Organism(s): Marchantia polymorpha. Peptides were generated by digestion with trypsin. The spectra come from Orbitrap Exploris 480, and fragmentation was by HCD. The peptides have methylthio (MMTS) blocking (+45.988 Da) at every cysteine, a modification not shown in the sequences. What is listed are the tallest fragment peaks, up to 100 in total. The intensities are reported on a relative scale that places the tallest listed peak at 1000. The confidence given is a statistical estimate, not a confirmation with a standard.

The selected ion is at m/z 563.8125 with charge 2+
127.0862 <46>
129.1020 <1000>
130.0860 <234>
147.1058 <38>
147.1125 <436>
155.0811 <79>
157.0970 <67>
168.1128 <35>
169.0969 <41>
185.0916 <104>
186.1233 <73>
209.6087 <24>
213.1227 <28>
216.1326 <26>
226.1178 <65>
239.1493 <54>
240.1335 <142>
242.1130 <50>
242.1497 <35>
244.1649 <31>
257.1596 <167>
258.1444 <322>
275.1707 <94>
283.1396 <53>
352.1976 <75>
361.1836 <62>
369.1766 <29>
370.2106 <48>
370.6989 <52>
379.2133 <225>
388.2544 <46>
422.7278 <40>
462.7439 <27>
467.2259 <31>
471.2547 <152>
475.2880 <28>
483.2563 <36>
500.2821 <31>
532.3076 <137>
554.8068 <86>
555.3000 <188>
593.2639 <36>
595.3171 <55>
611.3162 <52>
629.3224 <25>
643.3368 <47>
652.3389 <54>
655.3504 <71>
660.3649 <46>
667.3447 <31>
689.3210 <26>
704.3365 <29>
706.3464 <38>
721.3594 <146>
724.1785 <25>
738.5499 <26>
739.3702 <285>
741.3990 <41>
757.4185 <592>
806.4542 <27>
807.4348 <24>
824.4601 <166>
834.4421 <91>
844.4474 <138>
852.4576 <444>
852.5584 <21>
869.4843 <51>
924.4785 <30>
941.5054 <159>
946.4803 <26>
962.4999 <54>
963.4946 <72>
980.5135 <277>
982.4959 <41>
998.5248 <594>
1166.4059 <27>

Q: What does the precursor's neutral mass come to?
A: 1125.610 Da, from (m/z − 1.00728) × 2.

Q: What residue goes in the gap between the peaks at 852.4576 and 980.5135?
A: Gap of 128.0559 observed, consistent with residue mass 128.0586 for glutamine (Q).

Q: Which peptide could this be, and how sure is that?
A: KGPSPQGSLQK
Chance of being right: 99%
Next best: none

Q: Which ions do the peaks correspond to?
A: 129.1020 -> y1-H2O, 998.5248 -> y10, 757.4185 -> y7, 852.4576 -> b9, 147.1125 -> y1, 258.1444 -> y2-NH3, 739.3702 -> b8, 980.5135 -> b10, 130.0860 -> y1-NH3, 379.2133 -> y7^2, 555.3000 -> p-NH3^2, 257.1596 -> y2-H2O, 824.4601 -> a9, 941.5054 -> y9, 471.2547 -> y9^2, 721.3594 -> b8-H2O, 844.4474 -> y8, 532.3076 -> y5, 185.0916 -> internal PS, 275.1707 -> y2, 834.4421 -> b9-H2O, 554.8068 -> p-H2O^2, 155.0811 -> internal GP, 352.1976 -> b4-H2O, 186.1233 -> b2, 963.4946 -> b10-NH3, 157.0970 -> internal PS-CO, 226.1178 -> internal PQ, 361.1836 -> b8-H2O^2, 595.3171 -> b6, 652.3389 -> b7, 962.4999 -> b10-H2O, 283.1396 -> internal PQG, 370.6989 -> y7-NH3^2, 611.3162 -> internal PQGSLQ, 242.1130 -> internal GPS, 370.2106 -> b4, 643.3368 -> y6-NH3, 660.3649 -> y6, 388.2544 -> y3, 127.0862 -> internal GP-CO, 169.0969 -> b2-NH3, 422.7278 -> y8^2, 483.2563 -> internal PQGSL, 168.1128 -> b2-H2O, 242.1497 -> internal LQ, 467.2259 -> internal PSPQG, 924.4785 -> y9-NH3, 475.2880 -> y4, 462.7439 -> y9-NH3^2

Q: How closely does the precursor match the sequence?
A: The calculated m/z comes out at 563.8144, for an error of -3.3 ppm.